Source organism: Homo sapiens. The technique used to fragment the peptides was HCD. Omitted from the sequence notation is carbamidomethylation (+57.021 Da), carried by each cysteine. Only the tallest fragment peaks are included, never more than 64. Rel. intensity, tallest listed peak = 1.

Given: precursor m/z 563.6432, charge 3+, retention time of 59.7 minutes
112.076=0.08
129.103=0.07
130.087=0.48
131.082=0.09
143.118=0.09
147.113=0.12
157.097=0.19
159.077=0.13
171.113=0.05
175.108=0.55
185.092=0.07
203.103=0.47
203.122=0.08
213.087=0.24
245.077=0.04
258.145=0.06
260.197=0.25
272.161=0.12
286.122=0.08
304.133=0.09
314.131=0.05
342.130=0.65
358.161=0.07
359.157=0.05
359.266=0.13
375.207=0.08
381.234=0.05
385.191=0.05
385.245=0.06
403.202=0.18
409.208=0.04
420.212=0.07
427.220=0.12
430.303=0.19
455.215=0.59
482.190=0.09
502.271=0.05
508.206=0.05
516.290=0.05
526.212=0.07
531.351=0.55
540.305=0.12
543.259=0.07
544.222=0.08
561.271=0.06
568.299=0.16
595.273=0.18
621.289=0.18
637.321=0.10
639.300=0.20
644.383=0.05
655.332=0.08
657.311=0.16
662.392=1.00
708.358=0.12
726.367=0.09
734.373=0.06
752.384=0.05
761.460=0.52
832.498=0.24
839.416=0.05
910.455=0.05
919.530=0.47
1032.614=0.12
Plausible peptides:
1. TTPDELLSAVMTAVLK: 99%
Modified residues: none
Calculated mass: 1687.9066 Da
Bonds covered: 12 of 15
Protein: 3-ketoacyl-CoA thiolase, peroxisomal (ACAA1, P09110)
Species: Homo sapiens
What each peak is:
112.076=0.08 "unassigned"
129.103=0.07 "y_1-H2O"
130.087=0.48 "y_1-NH3"
131.082=0.09 "SA-CO internal"
143.118=0.09 "AV-CO internal"
147.113=0.12 "y_1"
157.097=0.19 "unassigned"
159.077=0.13 "SA internal"
171.113=0.05 "AV internal"
175.108=0.55 "a_2"
185.092=0.07 "b_2-H2O"
203.103=0.47 "b_2"
203.122=0.08 "unassigned"
213.087=0.24 "PD internal"
245.077=0.04 "DE internal"
258.145=0.06 "SAV internal"
260.197=0.25 "y_2"
272.161=0.12 "a_3"
286.122=0.08 "MTA-H2O internal"
304.133=0.09 "MTA internal"
314.131=0.05 "unassigned"
342.130=0.65 "PDE internal"
358.161=0.07 "DEL internal"
359.157=0.05 "unassigned"
359.266=0.13 "y_3"
375.207=0.08 "unassigned"
381.234=0.05 "y_7^2+"
385.191=0.05 "unassigned"
385.245=0.06 "LLSA internal"
403.202=0.18 "AVMT internal"
409.208=0.04 "unassigned"
420.212=0.07 "unassigned"
427.220=0.12 "unassigned"
430.303=0.19 "y_4"
455.215=0.59 "PDEL internal"
482.190=0.09 "unassigned"
502.271=0.05 "unassigned"
508.206=0.05 "unassigned"
516.290=0.05 "unassigned"
526.212=0.07 "b_5-H2O"
531.351=0.55 "y_5"
540.305=0.12 "unassigned"
543.259=0.07 "unassigned"
544.222=0.08 "b_5"
561.271=0.06 "unassigned"
568.299=0.16 "PDELL internal"
595.273=0.18 "unassigned"
621.289=0.18 "unassigned"
637.321=0.10 "unassigned"
639.300=0.20 "b_6-H2O"
644.383=0.05 "y_6-H2O"
655.332=0.08 "PDELLS internal"
657.311=0.16 "b_6"
662.392=1.00 "y_6"
708.358=0.12 "unassigned"
726.367=0.09 "unassigned"
734.373=0.06 "unassigned"
752.384=0.05 "b_7-H2O"
761.460=0.52 "y_7"
832.498=0.24 "y_8"
839.416=0.05 "b_8-H2O"
910.455=0.05 "b_9-H2O"
919.530=0.47 "y_9"
1032.614=0.12 "y_10"